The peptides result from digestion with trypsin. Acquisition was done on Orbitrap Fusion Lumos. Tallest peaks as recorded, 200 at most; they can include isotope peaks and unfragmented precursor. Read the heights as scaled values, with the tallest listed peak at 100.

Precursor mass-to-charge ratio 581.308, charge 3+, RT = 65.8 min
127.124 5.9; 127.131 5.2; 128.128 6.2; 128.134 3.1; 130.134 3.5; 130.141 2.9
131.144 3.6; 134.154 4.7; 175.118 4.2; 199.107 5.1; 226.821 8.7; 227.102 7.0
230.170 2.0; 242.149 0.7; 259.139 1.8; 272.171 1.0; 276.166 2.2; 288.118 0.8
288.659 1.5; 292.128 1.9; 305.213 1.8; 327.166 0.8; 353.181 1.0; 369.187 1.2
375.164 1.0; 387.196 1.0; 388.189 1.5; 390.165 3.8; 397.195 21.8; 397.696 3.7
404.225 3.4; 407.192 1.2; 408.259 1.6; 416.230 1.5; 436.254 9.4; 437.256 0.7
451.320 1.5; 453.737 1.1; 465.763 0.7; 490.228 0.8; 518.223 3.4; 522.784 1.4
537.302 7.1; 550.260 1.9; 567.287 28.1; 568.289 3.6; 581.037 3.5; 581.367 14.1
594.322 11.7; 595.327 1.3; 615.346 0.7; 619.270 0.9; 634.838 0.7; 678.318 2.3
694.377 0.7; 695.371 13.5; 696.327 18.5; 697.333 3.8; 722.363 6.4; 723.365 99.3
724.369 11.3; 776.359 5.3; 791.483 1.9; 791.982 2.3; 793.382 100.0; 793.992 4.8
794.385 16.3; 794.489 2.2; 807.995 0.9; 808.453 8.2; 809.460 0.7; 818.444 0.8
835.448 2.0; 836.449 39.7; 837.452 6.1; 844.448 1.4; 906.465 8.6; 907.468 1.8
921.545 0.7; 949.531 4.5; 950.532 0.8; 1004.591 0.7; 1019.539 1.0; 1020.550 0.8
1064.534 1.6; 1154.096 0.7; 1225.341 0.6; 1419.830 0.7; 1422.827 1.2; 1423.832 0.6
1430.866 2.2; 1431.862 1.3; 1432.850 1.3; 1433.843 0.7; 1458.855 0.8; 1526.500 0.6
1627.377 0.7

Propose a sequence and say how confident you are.
[+304.2071]-MTGEILPEYQTR (prob. 0.99)

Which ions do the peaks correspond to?
* 175.118 = y(1)+ +R
* 276.166 = y(2)+ +T
* 404.225 = y(3)+ +Q
* 567.287 = y(4)+ +Y
* 696.327 = y(5)+ +E
* 793.382 = y(6)+ +P
* 397.195 = y(6)++
* 906.465 = y(7)+ +L
* 453.737 = y(7)++
* 436.254 = b(1)+ +[+304.2071]-M
* 537.302 = b(2)+ +T
* 594.322 = b(3)+ +G
* 723.365 = b(4)+ +E
* 836.449 = b(5)+ +I
* 949.531 = b(6)+ +L
* 259.139 = y(2)-NH3+
* 387.196 = y(3)-NH3+
* 550.260 = y(4)-NH3+
* 678.318 = y(5)-H2O+
* 776.359 = y(6)-NH3+
* 388.189 = y(6)-H2O++
* 818.444 = b(5)-H2O+
* 408.259 = a(1)+
* 695.371 = a(4)+
* 808.453 = a(5)+
* 199.107 = internal PE-CO
* 227.102 = internal PE
* 288.118 = internal TGE
* 292.128 = internal YQ
* 390.165 = internal PEY
* 518.223 = internal PEYQ
* 619.270 = internal PEYQT
* 305.213 = tag ion
* 127.124 = tag reporter
* 127.131 = tag reporter
* 128.128 = tag reporter
* 128.134 = tag reporter
* 130.134 = tag reporter
* 130.141 = tag reporter
* 131.144 = tag reporter
* 134.154 = tag reporter
* 397.696 = y(6)++ isotope
* 437.256 = b(1)+ isotope
* 568.289 = y(4)+ isotope
* 595.327 = b(3)+ isotope
* 697.333 = y(5)+ isotope
* 724.369 = b(4)+ isotope
* 794.385 = y(6)+ isotope
* 809.460 = a(5)+ isotope
* 837.452 = b(5)+ isotope
* 907.468 = y(7)+ isotope
* 950.532 = b(6)+ isotope

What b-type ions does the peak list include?
b1, b2, b3, b4, b5 and b6.